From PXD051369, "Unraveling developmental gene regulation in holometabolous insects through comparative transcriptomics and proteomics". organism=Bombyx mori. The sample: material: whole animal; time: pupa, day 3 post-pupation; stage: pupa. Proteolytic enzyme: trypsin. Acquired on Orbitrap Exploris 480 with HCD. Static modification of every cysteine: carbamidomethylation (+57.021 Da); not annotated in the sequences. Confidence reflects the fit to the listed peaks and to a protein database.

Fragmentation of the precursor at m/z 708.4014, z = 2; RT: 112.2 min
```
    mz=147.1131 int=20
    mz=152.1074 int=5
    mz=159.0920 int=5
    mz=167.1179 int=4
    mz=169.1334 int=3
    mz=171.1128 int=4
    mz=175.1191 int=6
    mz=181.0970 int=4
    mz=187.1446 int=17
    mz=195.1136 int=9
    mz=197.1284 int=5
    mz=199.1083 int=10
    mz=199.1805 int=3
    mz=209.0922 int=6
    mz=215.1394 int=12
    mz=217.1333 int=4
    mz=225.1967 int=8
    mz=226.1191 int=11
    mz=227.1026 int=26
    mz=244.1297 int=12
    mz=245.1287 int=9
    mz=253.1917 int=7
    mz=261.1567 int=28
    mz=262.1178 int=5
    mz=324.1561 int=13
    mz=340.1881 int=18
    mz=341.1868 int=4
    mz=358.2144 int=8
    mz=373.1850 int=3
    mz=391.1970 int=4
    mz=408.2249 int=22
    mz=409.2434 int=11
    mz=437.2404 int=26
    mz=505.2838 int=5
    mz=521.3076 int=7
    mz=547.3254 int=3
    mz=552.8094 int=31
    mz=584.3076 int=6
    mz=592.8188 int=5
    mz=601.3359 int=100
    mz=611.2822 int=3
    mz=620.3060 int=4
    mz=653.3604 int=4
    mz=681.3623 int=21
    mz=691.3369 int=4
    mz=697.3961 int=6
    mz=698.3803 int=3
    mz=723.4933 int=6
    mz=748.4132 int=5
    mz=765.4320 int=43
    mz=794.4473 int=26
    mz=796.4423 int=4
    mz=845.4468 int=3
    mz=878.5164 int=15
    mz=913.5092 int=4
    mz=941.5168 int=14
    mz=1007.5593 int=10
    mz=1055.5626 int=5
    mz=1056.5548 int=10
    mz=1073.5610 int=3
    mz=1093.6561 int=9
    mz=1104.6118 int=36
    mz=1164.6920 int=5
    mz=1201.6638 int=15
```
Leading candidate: LTPPELPFIFNK (near certain, 99%)
Modified residues: none
Mass error: +1.6 ppm
Bond coverage: 9 of 11
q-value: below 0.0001
Neutral mass: 1414.788 Da
Residues the ladder does not order: L1-T2, P7-F8
Assignments:
* 601.3359 = y10++
* 765.4320 = y6
* 1104.6118 = y9
* 552.8094 = y9++
* 261.1567 = y2
* 437.2404 = int(PPEL)
* 227.1026 = int(PE)
* 408.2249 = y3
* 681.3623 = int(PPELPF)
* 147.1131 = y1
* 340.1881 = int(PEL)
* 187.1446 = a2
* 1201.6638 = y10
* 878.5164 = y7
* 324.1561 = int(PPE)
* 215.1394 = b2
* 244.1297 = y2-NH3
* 409.2434 = b4
* 1007.5593 = y8
* 199.1083 = int(TP)
* 195.1136 = int(PP)
* 245.1287 = int(PF)
* 358.2144 = int(LPF)
* 521.3076 = y4
* 697.3961 = int(PELPFI)
* 209.0922 = int(PE-H2O)
* 584.3076 = int(PELPF)
* 262.1178 = int(FN)
* 505.2838 = int(PFIF)
* 197.1284 = b2-H2O
* 592.8188 = y10-NH3++
* 217.1333 = int(PF-CO)
* 171.1128 = int(TP-CO)
* 391.1970 = y3-NH3
* 167.1179 = int(PP-CO)
* 181.0970 = int(TP-H2O)